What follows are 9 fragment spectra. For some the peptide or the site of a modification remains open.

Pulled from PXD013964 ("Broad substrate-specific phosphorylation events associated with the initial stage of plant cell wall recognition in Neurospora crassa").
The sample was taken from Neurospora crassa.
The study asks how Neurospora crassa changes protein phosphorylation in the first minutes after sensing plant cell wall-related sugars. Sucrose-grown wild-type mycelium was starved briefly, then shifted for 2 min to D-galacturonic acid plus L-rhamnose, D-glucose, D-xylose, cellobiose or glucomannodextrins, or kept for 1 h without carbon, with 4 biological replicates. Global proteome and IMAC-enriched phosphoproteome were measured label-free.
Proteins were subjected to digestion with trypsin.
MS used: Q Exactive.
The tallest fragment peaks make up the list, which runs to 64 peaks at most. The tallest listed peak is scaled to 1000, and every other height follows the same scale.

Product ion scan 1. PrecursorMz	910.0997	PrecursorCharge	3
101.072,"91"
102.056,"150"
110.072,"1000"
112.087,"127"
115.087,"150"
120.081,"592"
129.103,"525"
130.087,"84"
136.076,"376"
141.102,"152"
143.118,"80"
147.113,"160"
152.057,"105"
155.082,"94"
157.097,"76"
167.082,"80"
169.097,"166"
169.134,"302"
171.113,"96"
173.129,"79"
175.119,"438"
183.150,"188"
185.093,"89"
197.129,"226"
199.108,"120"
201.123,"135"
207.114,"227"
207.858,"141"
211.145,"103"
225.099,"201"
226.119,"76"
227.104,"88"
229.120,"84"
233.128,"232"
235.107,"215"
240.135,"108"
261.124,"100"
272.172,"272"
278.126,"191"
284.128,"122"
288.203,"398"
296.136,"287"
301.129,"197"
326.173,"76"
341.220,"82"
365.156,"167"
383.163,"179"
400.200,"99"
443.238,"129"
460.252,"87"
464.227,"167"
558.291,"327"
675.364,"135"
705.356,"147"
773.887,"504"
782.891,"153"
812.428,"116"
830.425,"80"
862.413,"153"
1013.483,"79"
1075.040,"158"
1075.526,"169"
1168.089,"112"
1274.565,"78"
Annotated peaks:
y1 +R 175.119
y9 862.413
y11 2+ +PR 558.291
b3 +SAH 296.136
b4 +S 383.163
y14-H3PO4 2+ 705.356
y15-H3PO4 2+ 773.887
y21-H3PO4 2+ 1075.040
y23-H3PO4 2+ 1168.089
b3-H2O 278.126
b4-H2O 365.156
b5-H2O 464.227
imm. Q 101.072
imm. H 110.072
imm. R-NH3 112.087
imm. F 120.081
Best hit: SAHSVSSLLSDHPQS[Phospho]PRPGQFSGGGR
How sure: 80%
Measured neutral mass: 2727.277 Da

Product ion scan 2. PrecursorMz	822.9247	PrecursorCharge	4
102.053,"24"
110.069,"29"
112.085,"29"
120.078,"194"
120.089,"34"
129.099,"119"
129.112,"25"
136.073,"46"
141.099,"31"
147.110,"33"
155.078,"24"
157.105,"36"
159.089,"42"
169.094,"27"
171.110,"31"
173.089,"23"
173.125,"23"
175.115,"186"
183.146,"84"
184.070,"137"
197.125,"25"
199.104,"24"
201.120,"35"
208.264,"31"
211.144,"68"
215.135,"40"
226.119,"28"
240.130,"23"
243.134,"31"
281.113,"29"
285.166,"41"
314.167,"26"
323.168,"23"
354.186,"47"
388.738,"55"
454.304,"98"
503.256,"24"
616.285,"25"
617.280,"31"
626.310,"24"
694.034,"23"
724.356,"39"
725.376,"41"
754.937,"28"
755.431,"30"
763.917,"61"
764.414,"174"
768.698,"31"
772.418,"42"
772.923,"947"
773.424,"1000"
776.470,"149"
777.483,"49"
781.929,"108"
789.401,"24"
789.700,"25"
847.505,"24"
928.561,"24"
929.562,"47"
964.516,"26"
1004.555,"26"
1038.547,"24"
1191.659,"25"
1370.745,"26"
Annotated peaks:
y1 +K 147.110
y4 +PPL 454.304
y7 +PPQ 776.470
y7 2+ 388.738
y8 +A 847.505
b2 +LE 243.134
b3 +A 314.167
b10 1038.547
a2 215.135
Best hit: LEAVKDDPLGPLGASTPTATDT[Phospho]PLAPPQPPLK selected as M+1
How sure: 30%
Competing matches: LEAVKDDPLGPLGAST[Phospho]PTATDTPLAPPQPPLK selected as M+1 - 15%; LEAVKDDPLGPLGAS[Phospho]TPTATDTPLAPPQPPLK selected as M+1 - 5%
Measured neutral mass: 3287.670 Da (M+1 peak)

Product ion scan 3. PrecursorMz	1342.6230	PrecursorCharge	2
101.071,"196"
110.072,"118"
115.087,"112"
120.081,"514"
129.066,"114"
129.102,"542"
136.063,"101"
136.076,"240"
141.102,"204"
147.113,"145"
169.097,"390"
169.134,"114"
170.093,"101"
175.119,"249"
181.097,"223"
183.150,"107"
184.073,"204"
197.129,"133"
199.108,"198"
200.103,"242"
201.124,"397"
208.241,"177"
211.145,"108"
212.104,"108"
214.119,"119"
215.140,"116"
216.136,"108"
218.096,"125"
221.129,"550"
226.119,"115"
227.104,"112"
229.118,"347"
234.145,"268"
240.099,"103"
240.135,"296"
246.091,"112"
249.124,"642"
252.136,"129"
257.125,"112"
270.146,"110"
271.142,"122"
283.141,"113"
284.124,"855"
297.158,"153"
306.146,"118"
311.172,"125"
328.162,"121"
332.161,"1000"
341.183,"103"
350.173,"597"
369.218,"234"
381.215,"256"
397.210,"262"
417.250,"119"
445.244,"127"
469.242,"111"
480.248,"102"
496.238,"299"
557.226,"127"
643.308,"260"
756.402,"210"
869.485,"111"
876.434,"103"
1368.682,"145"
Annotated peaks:
y1 +K 147.113
y2 +S 234.145
y3 +F 381.215
y4 +D 496.238
y5 +F 643.308
y6 +L 756.402
y7 +I 869.485
b2 +TF 249.124
b3 +T 350.173
y1-H2O 129.102
y2-H2O 216.136
b3-H2O 332.161
b4-H2O 445.244
a2 221.129
int PNA 283.141
int PAD 284.124
int LPAD 397.210
imm. F 120.081
Best hit: TFTLPADISSDSPNAT[Phospho]DILFDFSK selected as M+2
How sure: 45%
Competing matches: TFTLPADISSDS[Phospho]PNATDILFDFSK selected as M+2 - 35%; TFTLPADISS[Phospho]DSPNATDILFDFSK selected as M+2 - 5%
Measured neutral mass: 2683.231 Da (M+2 peak)

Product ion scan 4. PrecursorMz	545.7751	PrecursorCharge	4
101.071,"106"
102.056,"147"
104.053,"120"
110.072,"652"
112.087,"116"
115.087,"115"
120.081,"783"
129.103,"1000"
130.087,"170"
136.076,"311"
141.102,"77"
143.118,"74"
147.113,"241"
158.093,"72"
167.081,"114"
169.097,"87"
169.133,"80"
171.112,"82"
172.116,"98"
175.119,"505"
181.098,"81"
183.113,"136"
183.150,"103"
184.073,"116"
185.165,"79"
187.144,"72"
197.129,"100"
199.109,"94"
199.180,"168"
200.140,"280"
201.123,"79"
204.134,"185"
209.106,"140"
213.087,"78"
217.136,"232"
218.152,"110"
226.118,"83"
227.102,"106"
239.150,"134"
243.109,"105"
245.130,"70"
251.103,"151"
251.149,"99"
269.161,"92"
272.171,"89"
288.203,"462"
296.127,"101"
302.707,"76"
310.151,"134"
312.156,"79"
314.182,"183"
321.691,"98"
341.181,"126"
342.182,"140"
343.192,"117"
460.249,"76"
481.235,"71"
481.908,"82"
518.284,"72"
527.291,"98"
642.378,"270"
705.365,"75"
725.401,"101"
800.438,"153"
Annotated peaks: no ion series assigned
Best hit: unidentified
Measured neutral mass: 2179.071 Da

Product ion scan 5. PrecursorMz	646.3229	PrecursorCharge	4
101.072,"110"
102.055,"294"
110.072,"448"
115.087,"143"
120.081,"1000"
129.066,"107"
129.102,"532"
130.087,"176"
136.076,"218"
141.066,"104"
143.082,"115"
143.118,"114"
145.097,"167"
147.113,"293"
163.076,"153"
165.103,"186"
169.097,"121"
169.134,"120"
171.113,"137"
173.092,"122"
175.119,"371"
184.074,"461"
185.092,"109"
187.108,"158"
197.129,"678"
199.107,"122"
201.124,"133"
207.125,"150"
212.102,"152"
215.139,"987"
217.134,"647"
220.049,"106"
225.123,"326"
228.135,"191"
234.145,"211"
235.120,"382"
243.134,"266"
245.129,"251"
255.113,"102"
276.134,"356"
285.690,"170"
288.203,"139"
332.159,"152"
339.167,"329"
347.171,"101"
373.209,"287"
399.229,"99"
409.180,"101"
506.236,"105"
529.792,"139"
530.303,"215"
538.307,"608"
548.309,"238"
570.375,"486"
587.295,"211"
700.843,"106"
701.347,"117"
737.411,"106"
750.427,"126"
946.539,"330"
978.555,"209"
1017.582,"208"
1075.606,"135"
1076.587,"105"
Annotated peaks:
y1 +R 175.119
y2 +L 288.203
y5 +PGK 570.375
y5 2+ 285.690
y10 2+ 587.295
b2 +EL 243.134
y9-H3PO4 978.555
y10-H3PO4 1075.606
y10-H3PO4 2+ 538.307
y14-H3PO4 2+ 737.411
b2-H2O 225.123
b3-H2O 339.167
a1 102.055
a2 215.139
int PFS 332.159
int SSPH 409.180
imm. Q 101.072
imm. H 110.072
imm. F 120.081
Best hit: ELNPFSSPHPTLSPPNQS[Phospho]PGKLR selected as M+2
How sure: 90%
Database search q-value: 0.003
Measured neutral mass: 2581.262 Da (M+2 peak)

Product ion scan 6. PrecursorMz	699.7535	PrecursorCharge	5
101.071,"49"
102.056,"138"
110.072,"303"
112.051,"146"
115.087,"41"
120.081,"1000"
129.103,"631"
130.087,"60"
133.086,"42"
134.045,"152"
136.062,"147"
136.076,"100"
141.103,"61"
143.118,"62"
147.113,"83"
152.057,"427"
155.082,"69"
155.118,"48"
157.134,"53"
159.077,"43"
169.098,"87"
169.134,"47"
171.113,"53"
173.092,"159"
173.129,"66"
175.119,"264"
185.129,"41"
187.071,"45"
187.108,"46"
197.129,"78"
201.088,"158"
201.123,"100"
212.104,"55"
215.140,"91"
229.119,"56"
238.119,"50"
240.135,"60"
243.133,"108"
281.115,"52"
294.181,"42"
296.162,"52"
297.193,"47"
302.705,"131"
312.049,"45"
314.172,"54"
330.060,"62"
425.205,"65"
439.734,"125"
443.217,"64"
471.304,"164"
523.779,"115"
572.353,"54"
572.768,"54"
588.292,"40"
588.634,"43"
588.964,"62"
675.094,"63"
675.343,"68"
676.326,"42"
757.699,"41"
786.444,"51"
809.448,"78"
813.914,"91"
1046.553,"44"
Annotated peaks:
y1 +R 175.119
y8 809.448
y11 2+ +PAS[Phospho] 572.768
b2 +EA 201.088
b3 +L 314.172
b4 +E 443.217
y9-H3PO4 2+ 439.734
y11-H3PO4 1046.553
y11-H3PO4 2+ 523.779
b3-H2O 296.162
b4-H2O 425.205
a1 102.056
a2 173.092
int PGG 212.104
imm. Q 101.071
imm. H 110.072
imm. F 120.081
Best hit: EALEIADASALLLHPNQFSITNPAS[Phospho]PGGTHGKR selected as M+2
How sure: 55%
Measured neutral mass: 3493.731 Da (M+2 peak)

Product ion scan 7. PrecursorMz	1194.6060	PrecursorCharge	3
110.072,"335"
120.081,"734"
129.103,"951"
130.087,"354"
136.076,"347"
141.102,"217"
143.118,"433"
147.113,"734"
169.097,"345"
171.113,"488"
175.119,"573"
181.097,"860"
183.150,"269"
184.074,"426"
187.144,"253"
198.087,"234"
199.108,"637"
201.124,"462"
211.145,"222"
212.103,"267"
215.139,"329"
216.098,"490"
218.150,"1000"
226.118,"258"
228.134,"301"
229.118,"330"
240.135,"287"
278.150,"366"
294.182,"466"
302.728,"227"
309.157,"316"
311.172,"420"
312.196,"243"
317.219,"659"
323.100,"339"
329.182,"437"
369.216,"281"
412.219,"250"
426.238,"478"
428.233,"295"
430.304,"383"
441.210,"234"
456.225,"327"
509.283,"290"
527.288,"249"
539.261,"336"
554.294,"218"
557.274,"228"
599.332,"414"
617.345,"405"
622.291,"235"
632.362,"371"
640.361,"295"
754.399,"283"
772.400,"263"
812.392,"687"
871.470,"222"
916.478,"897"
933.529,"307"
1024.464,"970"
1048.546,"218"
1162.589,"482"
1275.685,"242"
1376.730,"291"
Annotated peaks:
y1 +K 147.113
y2 +A 218.150
y3 +V 317.219
y4 +I 430.304
y6 +SD 632.362
y9 +STL 933.529
y10 +D 1048.546
y11 +N 1162.589
y12 +I 1275.685
y13 +T 1376.730
y17 2+ 916.478
b2 +GI 171.113
b4 +PT 369.216
y1-H2O 129.103
y1-NH3 130.087
y2-NH3 201.124
a2 143.118
int PPN 309.157
int TLN-H2O 311.172
int TLN 329.182
int PPNF 456.225
int PPNFT 557.274
imm. F 120.081
Best hit: GIPTLN[Deamidated]TLNT[Phospho]LNTITTPPNFTINDSTLSDIVAK selected as M+1
How sure: 30%
Competing matches: GIPTLNTLNT[Phospho]LN[Deamidated]TITTPPNFTINDSTLSDIVAK selected as M+1 - 20%; GIPTLNTLN[Deamidated]T[Phospho]LNTITTPPNFTINDSTLSDIVAK selected as M+1 - 15%; GIPTLNT[Phospho]LNTLNTITTPPNFTINDSTLSDIVAK selected as M+2 - 10%
Measured neutral mass: 3580.796 Da (M+1 peak)

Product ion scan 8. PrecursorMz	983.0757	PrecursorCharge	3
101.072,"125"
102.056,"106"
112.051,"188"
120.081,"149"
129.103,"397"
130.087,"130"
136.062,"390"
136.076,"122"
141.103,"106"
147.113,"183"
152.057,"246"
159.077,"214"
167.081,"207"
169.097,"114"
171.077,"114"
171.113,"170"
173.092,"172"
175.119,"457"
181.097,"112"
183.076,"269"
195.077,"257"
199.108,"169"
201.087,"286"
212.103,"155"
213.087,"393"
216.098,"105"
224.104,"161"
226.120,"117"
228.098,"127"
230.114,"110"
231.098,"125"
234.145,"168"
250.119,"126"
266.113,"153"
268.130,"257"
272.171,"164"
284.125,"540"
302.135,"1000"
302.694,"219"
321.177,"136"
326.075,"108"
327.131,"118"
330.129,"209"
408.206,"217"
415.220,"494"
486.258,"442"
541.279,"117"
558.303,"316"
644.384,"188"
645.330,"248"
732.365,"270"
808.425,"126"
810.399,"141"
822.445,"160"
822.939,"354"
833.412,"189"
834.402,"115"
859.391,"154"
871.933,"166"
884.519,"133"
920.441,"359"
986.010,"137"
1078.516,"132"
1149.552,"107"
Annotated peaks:
y1 +K 147.113
y2 +S 234.145
y3 +S 321.177
y4 +S 408.206
y8 822.445
y17 2+ 871.933
b2 +TG 159.077
b3 +S[Phospho] 326.075
y1-H2O 129.103
y1-NH3 130.087
y17-H3PO4 2+ 822.939
y18-H2O 2+ 920.441
y20-H3PO4 2+ 986.010
b3-H3PO4 228.098
imm. F 120.081
Best hit: TGS[Phospho]PTSTS[Phospho]PNDPTSAGAIRS[Phospho]PFGLSSSK
How sure: 30%
Competing matches: TGS[Phospho]PTS[Phospho]TSPNDPTSAGAIRS[Phospho]PFGLSSSK - 25%; TGS[Phospho]PT[Phospho]STSPNDPTSAGAIRS[Phospho]PFGLSSSK - 15%; TGS[Phospho]PTST[Phospho]SPNDPTSAGAIRS[Phospho]PFGLSSSK - 15%
Measured neutral mass: 2946.205 Da

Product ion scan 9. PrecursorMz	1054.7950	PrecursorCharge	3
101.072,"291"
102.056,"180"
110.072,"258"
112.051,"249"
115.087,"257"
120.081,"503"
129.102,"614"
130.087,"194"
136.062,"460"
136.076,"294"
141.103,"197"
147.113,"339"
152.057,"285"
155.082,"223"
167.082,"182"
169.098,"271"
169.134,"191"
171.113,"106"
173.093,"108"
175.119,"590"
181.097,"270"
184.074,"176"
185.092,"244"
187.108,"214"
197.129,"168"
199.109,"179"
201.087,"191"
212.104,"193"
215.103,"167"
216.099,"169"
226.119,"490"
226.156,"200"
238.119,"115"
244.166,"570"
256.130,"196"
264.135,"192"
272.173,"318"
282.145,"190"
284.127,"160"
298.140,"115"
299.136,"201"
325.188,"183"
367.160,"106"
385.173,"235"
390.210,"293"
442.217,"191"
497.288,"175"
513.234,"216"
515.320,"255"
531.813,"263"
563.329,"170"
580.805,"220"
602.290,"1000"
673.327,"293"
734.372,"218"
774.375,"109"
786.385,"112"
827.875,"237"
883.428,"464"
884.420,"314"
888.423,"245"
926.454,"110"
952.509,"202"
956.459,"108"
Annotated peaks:
y1 +R 175.119
y3 +NT 390.210
y5 +PD 602.290
y6 +A 673.327
y7 +T 774.375
y8 +N 888.423
b2 +DV 215.103
b3-H2O 284.127
b4-H2O 385.173
b5-H2O 513.234
a2 187.108
int PAE 298.140
int PQV 325.188
imm. Q 101.072
imm. E 102.056
imm. F 120.081
Best hit: DVSTQPQVS[Phospho]PAEEQSFSQTFNTAPDNTR selected as M+1
How sure: 35%
Competing matches: DVSTQPQVSPAEEQSFSQT[Phospho]FNTAPDNTR selected as M+1 - 15%; DVS[Phospho]TQPQVSPAEEQSFSQTFNTAPDNTR selected as M+1 - 15%; DVSTQPQVSPAEEQSFS[Phospho]QTFNTAPDNTR selected as M+1 - 15%
Measured neutral mass: 3161.363 Da (M+1 peak)